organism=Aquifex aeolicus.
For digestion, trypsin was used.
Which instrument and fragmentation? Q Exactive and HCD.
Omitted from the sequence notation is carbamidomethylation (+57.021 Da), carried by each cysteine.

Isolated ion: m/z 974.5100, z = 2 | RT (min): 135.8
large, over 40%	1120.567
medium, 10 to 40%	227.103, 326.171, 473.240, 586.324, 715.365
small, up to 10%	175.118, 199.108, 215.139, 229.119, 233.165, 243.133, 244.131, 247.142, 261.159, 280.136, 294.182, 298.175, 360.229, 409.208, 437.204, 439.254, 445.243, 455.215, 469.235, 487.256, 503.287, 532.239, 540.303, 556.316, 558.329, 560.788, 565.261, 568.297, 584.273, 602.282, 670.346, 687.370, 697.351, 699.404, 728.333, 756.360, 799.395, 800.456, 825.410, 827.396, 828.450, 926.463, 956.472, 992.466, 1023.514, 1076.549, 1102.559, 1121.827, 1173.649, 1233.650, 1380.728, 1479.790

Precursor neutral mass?
1947.005 Da, from (m/z − 1.00728) × 2.

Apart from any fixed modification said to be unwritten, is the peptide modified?
None.

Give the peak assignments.
294.182 is y2, 556.316 is y4, 825.410 is y7, 926.463 is y8, 1023.514 is y9, 1120.567 is y10, 560.788 is y10^2+, 1233.650 is y11, 1380.728 is y12, 1479.790 is y13, 243.133 is b2, 568.297 is b5, 715.365 is b6, 828.450 is b7, 1102.559 is y10-18, 697.351 is b6-18, 215.139 is a2, 540.303 is a5, 687.370 is a6, 800.456 is a7, 199.108 is int PT, 227.103 is int EP, 229.119 is int EV, 233.165 is int FI-28, 247.142 is int VF, 261.159 is int FI, 326.171 is int PEV, 360.229 is int VFI, 455.215 is int EPEV, 473.240 is int PEVF, 532.239 is int PGDYV, 565.261 is int PPTPGD, 586.324 is int PEVFI

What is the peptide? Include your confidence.
IEPEVFIPPTPGDYVFK, probability 0.99

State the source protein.
Helicase HerA barrel domain-containing protein (aq_1682, O67593), residues 91 to 107.